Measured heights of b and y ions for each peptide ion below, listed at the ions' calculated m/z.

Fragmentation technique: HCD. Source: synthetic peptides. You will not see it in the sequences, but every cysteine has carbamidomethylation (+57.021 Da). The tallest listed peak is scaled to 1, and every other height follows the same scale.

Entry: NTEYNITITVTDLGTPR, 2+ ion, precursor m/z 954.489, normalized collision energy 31
(175.12, 0.12) (y1)
(216.10, 0.38) (b2)
(272.17, 0.11) (y2)
(345.14, 0.17) (b3)
(373.22, 0.05) (y3)
(430.24, 0.08) (y4)
(508.20, 0.09) (b4)
(543.32, 0.24) (y5)
(622.25, 0.09) (b5)
(658.35, 0.06) (y6)
(735.33, 0.12) (b6)
(759.40, 0.16) (y7)
(836.38, 0.04) (b7)
(858.47, 0.17) (y8)
(959.52, 0.58) (y9)
(1072.60, 0.37) (y10)
(1173.65, 1.00) (y11)
(1286.73, 0.25) (y12)
(1400.77, 0.28) (y13)
(1563.84, 0.22) (y14)

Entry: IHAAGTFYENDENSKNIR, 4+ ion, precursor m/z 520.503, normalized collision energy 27
(175.12, 0.03) (y1)
(251.15, 0.06) (b2)
(322.19, 0.04) (b3)
(349.68, 0.01) (b7++)
(366.21, 0.03) (y6++)
(393.22, 0.03) (b4)
(402.25, 0.06) (y3)
(430.73, 0.07) (y7++)
(450.25, 0.05) (b5)
(461.22, 0.22) (y11+++)
(488.25, 0.21) (y8++)
(510.24, 0.06) (y12+++)
(530.34, 0.02) (y4)
(545.27, 0.79) (y9++)
(551.29, 0.37) (b6)
(609.79, 1.00) (y10++)
(610.29, 0.44) (y16+++)
(617.37, 0.04) (y5)
(691.32, 0.90) (y11++)
(698.36, 0.42) (b7)
(731.42, 0.06) (y6)
(764.85, 0.08) (y12++)
(860.46, 0.02) (y7)
(861.43, 0.08) (b8)
(975.49, 0.03) (y8)
(1089.53, 0.03) (y9)

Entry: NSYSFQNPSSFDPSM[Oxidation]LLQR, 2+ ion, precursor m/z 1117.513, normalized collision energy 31
(175.12, 0.14) (y1)
(202.08, 0.19) (b2)
(303.18, 0.17) (y2)
(365.15, 0.31) (b3)
(416.26, 0.16) (y3)
(452.18, 0.15) (b4)
(529.35, 0.11) (y4)
(697.34, 0.06) (y12++)
(841.35, 0.10) (b7)
(860.47, 1.00) (y7)
(975.49, 0.26) (y8)
(1122.56, 0.11) (y9)
(1209.59, 0.14) (y10)
(1296.63, 0.06) (y11)
(1393.68, 0.77) (y12)
(1507.72, 0.18) (y13)